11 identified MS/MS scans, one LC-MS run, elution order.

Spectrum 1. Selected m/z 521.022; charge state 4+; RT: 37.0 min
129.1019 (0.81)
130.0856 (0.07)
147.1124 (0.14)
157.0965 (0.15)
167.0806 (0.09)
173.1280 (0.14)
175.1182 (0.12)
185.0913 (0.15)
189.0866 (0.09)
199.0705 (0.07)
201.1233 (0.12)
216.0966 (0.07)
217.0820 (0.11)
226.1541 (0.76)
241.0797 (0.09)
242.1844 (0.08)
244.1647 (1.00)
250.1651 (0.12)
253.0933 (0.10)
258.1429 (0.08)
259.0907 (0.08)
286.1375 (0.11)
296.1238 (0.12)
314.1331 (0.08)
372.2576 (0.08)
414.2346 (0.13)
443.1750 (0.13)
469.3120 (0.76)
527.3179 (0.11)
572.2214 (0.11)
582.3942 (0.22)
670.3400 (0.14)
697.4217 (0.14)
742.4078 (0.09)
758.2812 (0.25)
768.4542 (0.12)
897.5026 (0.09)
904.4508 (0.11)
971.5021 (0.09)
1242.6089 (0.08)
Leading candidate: LKN(+0.98)GLSQPSEEEADIPKPK (95%)
Explained peaks: 147.1124 [y1+ +K]; 244.1647 [y2+ +P]; 372.2576 [y3+ +K]; 469.3120 [y4+ +P]; 582.3942 [y5+ +I]; 697.4217 [y6+ +D]; 768.4542 [y7+ +A]; 897.5026 [y8+ +E]; 1242.6089 [y11+ +SEE]; 670.3400 [y12++ +P]; 242.1844 [b2+ +LK]; 414.2346 [b4+ +N(+0.98)G]; 527.3179 [b5+ +L]; 742.4078 [b7+ +SQ]; 129.1019 [y1-H2O+]; 130.0856 [y1-NH3+]; 226.1541 [y2-H2O+]; 157.0965 [internal PS-CO]; 167.0806 [internal PS-H2O]; 173.1280 [internal LS-CO]; 185.0913 [internal PS]; 189.0866 [internal SE-CO]; 199.0705 [internal SE-H2O]; 201.1233 [internal LS]; 216.0966 [internal SQ]; 217.0820 [internal SE]; 241.0797 [internal EE-H2O]; 258.1429 [internal GLS]; 259.0907 [internal EE]; 286.1375 [internal N(+0.98)GL]; 296.1238 [internal PSE-H2O]; 314.1331 [internal PSE]; 443.1750 [internal PSEE]; 572.2214 [internal PSEEE]

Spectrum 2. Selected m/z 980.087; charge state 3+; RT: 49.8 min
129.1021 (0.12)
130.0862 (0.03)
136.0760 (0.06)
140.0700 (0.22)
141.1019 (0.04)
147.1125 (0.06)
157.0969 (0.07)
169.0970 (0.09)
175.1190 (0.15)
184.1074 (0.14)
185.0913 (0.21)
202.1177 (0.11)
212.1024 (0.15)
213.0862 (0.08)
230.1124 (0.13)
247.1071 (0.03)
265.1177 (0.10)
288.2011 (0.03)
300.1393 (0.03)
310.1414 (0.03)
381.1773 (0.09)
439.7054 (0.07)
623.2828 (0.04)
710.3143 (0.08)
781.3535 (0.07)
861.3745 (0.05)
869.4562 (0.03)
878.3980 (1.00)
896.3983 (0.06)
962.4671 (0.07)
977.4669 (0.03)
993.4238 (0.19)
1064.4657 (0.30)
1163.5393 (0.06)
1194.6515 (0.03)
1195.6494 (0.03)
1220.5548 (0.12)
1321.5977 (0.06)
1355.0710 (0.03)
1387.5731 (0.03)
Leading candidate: QTPAMLSSHGDMGTSDTGVADPASSEMTR as its M+1 isotope (90%)
Explained peaks: 175.1190 [y1+ +R]; 623.2828 [y5+]; 710.3143 [y6+ +S]; 781.3535 [y7+ +A]; 878.3980 [y8+ +P]; 439.7054 [y8++]; 993.4238 [y9+ +D]; 1064.4657 [y10+ +A]; 1163.5393 [y11+ +V]; 1220.5548 [y12+ +G]; 1321.5977 [y13+ +T]; 230.1124 [b2+ +QT]; 861.3745 [y8-NH3+]; 212.1024 [b2-H2O+]; 213.0862 [b2-NH3+]; 310.1414 [b3-NH3+]; 381.1773 [b4-NH3+]; 202.1177 [a2+]; 129.1021 [internal GV-CO]; 141.1019 [internal PA-CO]; 157.0969 [internal GV]; 169.0970 [internal PA]; 300.1393 [internal PAM]

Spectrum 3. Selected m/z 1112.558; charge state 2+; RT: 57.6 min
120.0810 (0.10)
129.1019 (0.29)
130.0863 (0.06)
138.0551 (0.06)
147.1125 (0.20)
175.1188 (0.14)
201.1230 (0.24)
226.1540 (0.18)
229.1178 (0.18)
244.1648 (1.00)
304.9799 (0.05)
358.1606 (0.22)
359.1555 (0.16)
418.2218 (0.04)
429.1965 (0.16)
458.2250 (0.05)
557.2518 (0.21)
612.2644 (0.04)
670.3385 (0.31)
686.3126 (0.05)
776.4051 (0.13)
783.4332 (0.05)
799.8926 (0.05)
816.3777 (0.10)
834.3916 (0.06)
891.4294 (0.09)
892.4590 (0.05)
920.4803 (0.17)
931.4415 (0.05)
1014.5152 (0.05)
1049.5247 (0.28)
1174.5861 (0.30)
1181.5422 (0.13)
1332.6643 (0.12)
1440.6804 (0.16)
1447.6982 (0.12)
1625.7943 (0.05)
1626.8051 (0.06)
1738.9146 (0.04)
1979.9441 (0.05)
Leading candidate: DIEAQLIHEPSVN(+0.98)GSSTTVPK as its M+1 isotope (90%)
Explained peaks: 147.1125 [y1+ +K]; 244.1648 [y2+ +P]; 776.4051 [y8+]; 891.4294 [y9+ +N(+0.98)]; 1174.5861 [y12+ +PSV]; 1440.6804 [y14+ +HE]; 229.1178 [b2+ +DI]; 358.1606 [b3+ +E]; 429.1965 [b4+ +A]; 557.2518 [b5+ +Q]; 670.3385 [b6+ +L]; 783.4332 [b7+ +I]; 920.4803 [b8+ +H]; 1049.5247 [b9+ +E]; 1332.6643 [b12+ +PSV]; 1447.6982 [b13+ +N(+0.98)]; 1979.9441 [b19+]; 129.1019 [y1-H2O+]; 130.0863 [y1-NH3+]; 226.1540 [y2-H2O+]; 201.1230 [a2+]; 359.1555 [internal SVN(+0.98)G]

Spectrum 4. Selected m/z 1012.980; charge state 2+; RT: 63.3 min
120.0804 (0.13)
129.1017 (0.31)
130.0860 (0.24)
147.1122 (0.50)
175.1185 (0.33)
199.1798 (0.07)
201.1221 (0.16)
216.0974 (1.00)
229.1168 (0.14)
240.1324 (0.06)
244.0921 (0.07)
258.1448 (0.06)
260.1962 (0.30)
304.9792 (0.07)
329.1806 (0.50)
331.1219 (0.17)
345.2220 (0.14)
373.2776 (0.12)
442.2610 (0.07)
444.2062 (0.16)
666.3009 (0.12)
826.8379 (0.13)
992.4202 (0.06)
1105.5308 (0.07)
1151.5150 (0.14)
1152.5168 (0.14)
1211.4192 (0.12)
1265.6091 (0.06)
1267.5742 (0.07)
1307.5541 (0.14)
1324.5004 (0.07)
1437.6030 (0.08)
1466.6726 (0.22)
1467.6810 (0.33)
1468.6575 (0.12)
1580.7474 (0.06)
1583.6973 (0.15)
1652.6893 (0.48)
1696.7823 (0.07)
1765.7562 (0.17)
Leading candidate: SQILSDNPDISDETDIIK + a sodium ion in place of a proton (+21.982 Da) (site open) (90%)
Explained peaks: 147.1122 [y1+ +K]; 260.1962 [y2+ +I]; 373.2776 [y3+ +I]; 1583.6973 [y14+]; 1696.7823 [y15+ +L]; 216.0974 [b2+ +SQ]; 329.1806 [b3+ +I]; 442.2610 [b4+ +L]; 666.3009 [b6+ +SD(+21.98)]; 992.4202 [b9+ +NPD]; 1105.5308 [b10+ +I]; 1307.5541 [b12+ +SD]; 1652.6893 [b15+ +ETD]; 1765.7562 [b16+ +I]; 129.1017 [y1-H2O+]; 130.0860 [y1-NH3+]; 201.1221 [internal LS]; 229.1168 [internal DI]

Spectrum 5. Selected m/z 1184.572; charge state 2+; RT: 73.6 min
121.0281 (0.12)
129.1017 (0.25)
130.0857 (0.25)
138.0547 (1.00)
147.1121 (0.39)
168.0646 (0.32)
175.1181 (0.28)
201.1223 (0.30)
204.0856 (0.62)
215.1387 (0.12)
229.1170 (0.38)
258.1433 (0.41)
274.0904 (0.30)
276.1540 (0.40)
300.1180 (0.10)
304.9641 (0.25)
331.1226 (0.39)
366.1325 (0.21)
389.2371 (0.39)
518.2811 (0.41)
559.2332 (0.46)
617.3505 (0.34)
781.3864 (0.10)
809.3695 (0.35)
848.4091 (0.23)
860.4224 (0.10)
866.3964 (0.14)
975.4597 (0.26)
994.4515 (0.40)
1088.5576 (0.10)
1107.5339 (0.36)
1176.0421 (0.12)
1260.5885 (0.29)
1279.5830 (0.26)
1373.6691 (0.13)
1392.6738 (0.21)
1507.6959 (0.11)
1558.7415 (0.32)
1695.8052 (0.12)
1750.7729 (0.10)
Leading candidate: DLSQDIHGQLGDIDQDVEIEK as its M+1 isotope (90%)
Explained peaks: 147.1121 [y1+ +K]; 276.1540 [y2+ +E]; 389.2371 [y3+ +I]; 518.2811 [y4+ +E]; 617.3505 [y5+ +V]; 860.4224 [y7+ +QD]; 975.4597 [y8+ +D]; 1260.5885 [y11+ +GDI]; 1373.6691 [y12+ +L]; 1558.7415 [y14+ +GQ]; 1695.8052 [y15+ +H]; 848.4091 [y15++]; 229.1170 [b2+ +DL]; 559.2332 [b5+ +SQD]; 809.3695 [b7+ +IH]; 866.3964 [b8+ +G]; 994.4515 [b9+ +Q]; 1107.5339 [b10+ +L]; 1279.5830 [b12+ +GD]; 1392.6738 [b13+ +I]; 1507.6959 [b14+ +D]; 1750.7729 [b16+ +QD]; 129.1017 [y1-H2O+]; 130.0857 [y1-NH3+]; 258.1433 [y2-H2O+]; 201.1223 [a2+]; 331.1226 [internal SQD]

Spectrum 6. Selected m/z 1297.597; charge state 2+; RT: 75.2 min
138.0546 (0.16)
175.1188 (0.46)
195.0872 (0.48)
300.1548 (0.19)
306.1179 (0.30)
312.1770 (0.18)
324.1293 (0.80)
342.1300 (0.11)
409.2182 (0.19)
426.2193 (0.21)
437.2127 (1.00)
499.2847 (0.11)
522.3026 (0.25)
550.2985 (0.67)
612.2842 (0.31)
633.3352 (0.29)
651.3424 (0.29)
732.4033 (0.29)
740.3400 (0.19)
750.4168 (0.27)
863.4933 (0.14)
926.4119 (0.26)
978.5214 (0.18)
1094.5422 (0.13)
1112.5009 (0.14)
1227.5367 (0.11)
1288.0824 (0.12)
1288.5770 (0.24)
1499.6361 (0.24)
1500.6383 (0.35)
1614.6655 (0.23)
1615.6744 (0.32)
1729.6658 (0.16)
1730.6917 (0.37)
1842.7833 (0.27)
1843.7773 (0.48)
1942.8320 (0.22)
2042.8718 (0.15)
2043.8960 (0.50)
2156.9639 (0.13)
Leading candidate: HGELITVLDDSDANWWQGENHR as its M+2 isotope (98%)
Explained peaks: 175.1188 [y1+ +R]; 312.1770 [y2+ +H]; 426.2193 [y3+ +N]; 612.2842 [y5+ +GE]; 740.3400 [y6+ +Q]; 926.4119 [y7+ +W]; 1112.5009 [y8+ +W]; 1499.6361 [y12+]; 1614.6655 [y13+ +D]; 1842.7833 [y15+ +LD]; 2042.8718 [y17+ +TV]; 195.0872 [b2+ +HG]; 324.1293 [b3+ +E]; 437.2127 [b4+ +L]; 550.2985 [b5+ +I]; 651.3424 [b6+ +T]; 750.4168 [b7+ +V]; 863.4933 [b8+ +L]; 978.5214 [b9+ +D]; 306.1179 [b3-H2O+]; 633.3352 [b6-H2O+]; 732.4033 [b7-H2O+]; 409.2182 [a4+]; 522.3026 [a5+]; 1288.0824 [precursor-NH3++]; 300.1548 [internal GEL]; 1288.5770 [precursor-NH3++ iso1]; 1500.6383 [y12+ iso1]; 1615.6744 [y13+ iso1]; 1843.7773 [y15+ iso1]

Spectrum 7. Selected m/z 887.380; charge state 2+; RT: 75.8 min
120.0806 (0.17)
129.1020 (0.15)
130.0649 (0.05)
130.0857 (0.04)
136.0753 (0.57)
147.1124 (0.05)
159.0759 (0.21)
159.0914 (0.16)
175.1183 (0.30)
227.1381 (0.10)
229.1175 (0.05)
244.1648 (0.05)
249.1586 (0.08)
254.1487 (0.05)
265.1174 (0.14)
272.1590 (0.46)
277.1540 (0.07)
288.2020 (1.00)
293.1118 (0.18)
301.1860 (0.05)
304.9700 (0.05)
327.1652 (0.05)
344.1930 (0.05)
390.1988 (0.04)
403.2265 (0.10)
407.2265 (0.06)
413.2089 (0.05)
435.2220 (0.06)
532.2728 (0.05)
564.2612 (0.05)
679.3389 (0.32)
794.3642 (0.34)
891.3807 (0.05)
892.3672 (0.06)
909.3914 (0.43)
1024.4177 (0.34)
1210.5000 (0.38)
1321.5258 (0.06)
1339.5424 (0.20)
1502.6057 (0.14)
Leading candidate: TGLYEWDN(+0.98)DFEDIR (99%)
Explained peaks: 175.1183 [y1+ +R]; 288.2020 [y2+ +I]; 403.2265 [y3+ +D]; 532.2728 [y4+ +E]; 679.3389 [y5+ +F]; 794.3642 [y6+ +D]; 909.3914 [y7+ +N(+0.98)]; 1024.4177 [y8+ +D]; 1210.5000 [y9+ +W]; 1339.5424 [y10+ +E]; 1502.6057 [y11+ +Y]; 159.0759 [b2+ +TG]; 272.1590 [b3+ +L]; 435.2220 [b4+ +Y]; 564.2612 [b5+ +E]; 891.3807 [y7-H2O+]; 892.3672 [y7-NH3+]; 1321.5258 [y10-H2O+]; 254.1487 [b3-H2O+]; 244.1648 [a3+]; 407.2265 [a4+]; 229.1175 [internal DI]; 249.1586 [internal LY-CO]; 265.1174 [internal YE-CO]; 277.1540 [internal LY]; 293.1118 [internal YE]; 120.0806 [immonium F]; 136.0753 [immonium Y]; 159.0914 [immonium W]

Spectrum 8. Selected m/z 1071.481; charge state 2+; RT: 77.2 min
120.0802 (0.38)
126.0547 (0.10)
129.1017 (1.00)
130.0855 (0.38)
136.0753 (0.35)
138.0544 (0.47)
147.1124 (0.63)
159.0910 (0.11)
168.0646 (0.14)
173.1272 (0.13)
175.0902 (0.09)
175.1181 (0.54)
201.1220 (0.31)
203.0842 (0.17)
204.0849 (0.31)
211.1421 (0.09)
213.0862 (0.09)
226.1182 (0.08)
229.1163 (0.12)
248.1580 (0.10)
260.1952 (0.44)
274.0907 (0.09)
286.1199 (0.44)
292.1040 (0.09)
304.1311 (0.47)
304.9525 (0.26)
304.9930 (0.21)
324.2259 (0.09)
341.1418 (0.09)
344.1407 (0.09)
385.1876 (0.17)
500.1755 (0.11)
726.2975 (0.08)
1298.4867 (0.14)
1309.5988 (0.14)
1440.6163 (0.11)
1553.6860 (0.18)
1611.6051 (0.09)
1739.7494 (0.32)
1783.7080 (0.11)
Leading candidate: MATVWDEAEQDGIGEEVLK plus a sodium ion in place of a proton (+21.982 Da), site not determined (90%)
Explained peaks: 147.1124 [y1+ +K]; 260.1952 [y2+ +L]; 1553.6860 [y14+]; 1739.7494 [y15+ +W]; 203.0842 [b2+ +MA]; 304.1311 [b3+ +T]; 1298.4867 [b11+]; 1783.7080 [b16+]; 129.1017 [y1-H2O+]; 130.0855 [y1-NH3+]; 286.1199 [b3-H2O+]; 385.1876 [b4-H2O+]; 175.0902 [a2+]; 173.1272 [internal TV-CO]; 201.1220 [internal TV]; 229.1163 [internal EV]; 159.0910 [immonium W]

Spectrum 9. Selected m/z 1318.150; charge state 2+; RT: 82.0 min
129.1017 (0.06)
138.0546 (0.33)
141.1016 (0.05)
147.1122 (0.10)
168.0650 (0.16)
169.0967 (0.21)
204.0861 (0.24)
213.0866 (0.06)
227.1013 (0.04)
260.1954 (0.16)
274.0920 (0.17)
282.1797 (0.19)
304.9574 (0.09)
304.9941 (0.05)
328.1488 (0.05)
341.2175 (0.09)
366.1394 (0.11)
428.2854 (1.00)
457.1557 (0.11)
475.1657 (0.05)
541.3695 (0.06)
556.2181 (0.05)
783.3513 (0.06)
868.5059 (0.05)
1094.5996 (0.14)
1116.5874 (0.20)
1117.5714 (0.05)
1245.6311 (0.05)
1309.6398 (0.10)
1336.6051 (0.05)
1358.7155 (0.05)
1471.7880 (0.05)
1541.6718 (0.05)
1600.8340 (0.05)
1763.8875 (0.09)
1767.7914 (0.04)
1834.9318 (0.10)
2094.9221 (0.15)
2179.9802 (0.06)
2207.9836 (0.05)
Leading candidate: ETEDVNLAYEILEPEPTEIPALK plus a sodium ion in place of a proton (+21.982 Da), site not determined (90%)
Explained peaks: 147.1122 [y1+ +K]; 260.1954 [y2+ +L]; 428.2854 [y4+ +PA]; 541.3695 [y5+ +I]; 868.5059 [y8+ +PTE]; 1094.5996 [y10+ +PE]; 1245.6311 [y11+ +E(+21.98)]; 1358.7155 [y12+ +L]; 1471.7880 [y13+ +I]; 1600.8340 [y14+ +E]; 1763.8875 [y15+ +Y]; 1834.9318 [y16+ +A]; 475.1657 [b4+]; 1541.6718 [b13+]; 1767.7914 [b15+ +PE]; 2094.9221 [b18+ +PTE]; 2207.9836 [b19+ +I]; 129.1017 [y1-H2O+]; 213.0866 [b2-H2O+]; 457.1557 [b4-H2O+]; 556.2181 [b5-H2O+]; 783.3513 [b7-H2O+]; 1309.6398 [precursor-NH3++]; 141.1016 [internal PA-CO]; 169.0967 [internal PA]; 227.1013 [internal PE]; 282.1797 [internal IPA]; 328.1488 [internal EPT]

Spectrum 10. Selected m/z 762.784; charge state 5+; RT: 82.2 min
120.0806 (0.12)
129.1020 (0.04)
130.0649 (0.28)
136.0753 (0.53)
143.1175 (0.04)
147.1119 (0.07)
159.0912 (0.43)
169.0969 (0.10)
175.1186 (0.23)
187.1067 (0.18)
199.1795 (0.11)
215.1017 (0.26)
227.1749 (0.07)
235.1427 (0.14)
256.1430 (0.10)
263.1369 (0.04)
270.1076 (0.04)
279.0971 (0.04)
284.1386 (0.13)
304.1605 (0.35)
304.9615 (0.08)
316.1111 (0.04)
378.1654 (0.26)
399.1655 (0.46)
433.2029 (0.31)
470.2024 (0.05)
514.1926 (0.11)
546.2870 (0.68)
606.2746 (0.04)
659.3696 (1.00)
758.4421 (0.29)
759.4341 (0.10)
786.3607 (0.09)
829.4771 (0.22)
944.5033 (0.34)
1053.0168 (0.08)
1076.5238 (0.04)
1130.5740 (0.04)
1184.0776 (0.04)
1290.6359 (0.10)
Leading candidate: VDYVEVLEHEEEKKDPVLLAEDPWDAVLLEER as its M+3 isotope (90%)
Explained peaks: 175.1186 [y1+ +R]; 304.1605 [y2+ +E]; 433.2029 [y3+ +E]; 546.2870 [y4+ +L]; 659.3696 [y5+ +L]; 758.4421 [y6+ +V]; 829.4771 [y7+ +A]; 944.5033 [y8+ +D]; 1130.5740 [y9+ +W]; 215.1017 [b2+ +VD]; 378.1654 [b3+ +Y]; 606.2746 [b5+ +VE]; 1290.6359 [b22++]; 187.1067 [a2+]; 199.1795 [internal LL-CO]; 227.1749 [internal LL]; 235.1427 [internal YV-CO]; 256.1430 [internal PW-CO]; 263.1369 [internal YV]; 279.0971 [internal DY]; 284.1386 [internal PW]; 316.1111 [internal AED]; 399.1655 [internal DPW]; 470.2024 [internal PWDA]; 514.1926 [internal DPWD]; 136.0753 [immonium Y]; 159.0912 [immonium W]

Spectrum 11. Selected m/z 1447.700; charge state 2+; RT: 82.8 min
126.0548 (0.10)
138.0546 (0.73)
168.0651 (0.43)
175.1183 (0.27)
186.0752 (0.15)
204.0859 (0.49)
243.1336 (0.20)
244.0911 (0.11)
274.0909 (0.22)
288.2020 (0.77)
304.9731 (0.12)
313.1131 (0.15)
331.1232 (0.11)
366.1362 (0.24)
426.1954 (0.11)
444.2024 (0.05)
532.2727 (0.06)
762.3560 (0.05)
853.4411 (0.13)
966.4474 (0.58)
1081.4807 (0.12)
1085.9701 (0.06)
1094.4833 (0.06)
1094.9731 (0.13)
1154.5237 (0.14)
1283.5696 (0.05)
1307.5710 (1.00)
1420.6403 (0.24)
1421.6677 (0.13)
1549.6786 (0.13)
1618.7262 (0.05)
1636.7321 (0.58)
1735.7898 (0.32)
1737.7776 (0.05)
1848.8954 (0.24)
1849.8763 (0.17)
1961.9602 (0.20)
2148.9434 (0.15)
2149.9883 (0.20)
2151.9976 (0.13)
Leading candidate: DQSLSSNSILLVSELPEDGFTEEDIR as its M+1 isotope (98%)
Explained peaks: 175.1183 [y1+ +R]; 288.2020 [y2+ +I]; 532.2727 [y4+ +ED]; 762.3560 [y6+ +TE]; 966.4474 [y8+ +GF]; 1081.4807 [y9+ +D]; 1307.5710 [y11+ +PE]; 1420.6403 [y12+ +L]; 1549.6786 [y13+ +E]; 1636.7321 [y14+ +S]; 1735.7898 [y15+ +V]; 1848.8954 [y16+ +L]; 1961.9602 [y17+ +L]; 244.0911 [b2+ +DQ]; 331.1232 [b3+ +S]; 444.2024 [b4+ +L]; 1618.7262 [y14-H2O+]; 313.1131 [b3-H2O+]; 426.1954 [b4-H2O+]; 243.1336 [internal EL]

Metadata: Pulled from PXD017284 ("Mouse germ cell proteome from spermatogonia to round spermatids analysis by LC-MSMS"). The sample comes from Mus musculus. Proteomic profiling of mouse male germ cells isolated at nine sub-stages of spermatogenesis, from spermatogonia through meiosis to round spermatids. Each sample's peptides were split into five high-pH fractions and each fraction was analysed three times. Experimental condition: material: male germ cells; fraction: fraction 1. For digestion, trypsin was used. The peptide ions were fragmented by HCD; the mass spectrometer was Q Exactive HF.